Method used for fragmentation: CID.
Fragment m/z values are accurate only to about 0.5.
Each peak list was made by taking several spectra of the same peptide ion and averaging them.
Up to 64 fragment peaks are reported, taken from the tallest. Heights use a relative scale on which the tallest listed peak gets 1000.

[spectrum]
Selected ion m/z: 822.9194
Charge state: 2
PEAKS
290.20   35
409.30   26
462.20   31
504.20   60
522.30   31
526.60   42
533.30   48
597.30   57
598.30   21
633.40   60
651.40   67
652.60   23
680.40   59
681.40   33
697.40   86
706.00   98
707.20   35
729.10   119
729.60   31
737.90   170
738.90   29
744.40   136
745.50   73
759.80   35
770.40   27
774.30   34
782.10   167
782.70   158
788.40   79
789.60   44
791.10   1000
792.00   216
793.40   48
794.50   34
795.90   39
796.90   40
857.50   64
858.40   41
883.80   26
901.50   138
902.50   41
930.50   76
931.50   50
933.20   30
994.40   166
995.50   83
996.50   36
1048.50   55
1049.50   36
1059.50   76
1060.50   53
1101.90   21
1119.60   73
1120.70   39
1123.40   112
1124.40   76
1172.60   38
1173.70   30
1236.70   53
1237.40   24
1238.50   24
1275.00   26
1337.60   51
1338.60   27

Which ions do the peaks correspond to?
597.30 → y5
744.40 → y6
857.50 → y7
994.40 → y8
1123.40 → y9
1236.70 → y10
1337.60 → y11
737.90 → y12++
409.30 → b4
522.30 → b5
651.40 → b6
788.40 → b7
901.50 → b8
1048.50 → b9
1119.60 → b10
729.10 → y12-H2O++
290.20 → b3-H2O
633.40 → b6-H2O
770.40 → b7-H2O
598.30 → y5 iso1
652.60 → b6 iso1
745.50 → y6 iso1
789.60 → b7 iso1
858.40 → y7 iso1
902.50 → b8 iso1
995.50 → y8 iso1
1049.50 → b9 iso1
1120.70 → b10 iso1
1124.40 → y9 iso1
1338.60 → y11 iso1

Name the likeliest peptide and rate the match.
GIHTLEHLFAGFM(ox)R, near certain

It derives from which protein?
S-ribosylhomocysteine lyase (luxS, P45578), residues 52 to 65.

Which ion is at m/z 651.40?
The ion b6 gives the peak at m/z 651.40; it corresponds to the first 6 residues (GIHTLE), charge 1+.

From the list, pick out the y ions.
y5, y6, y7, y8, y9, y10, y11 and y12.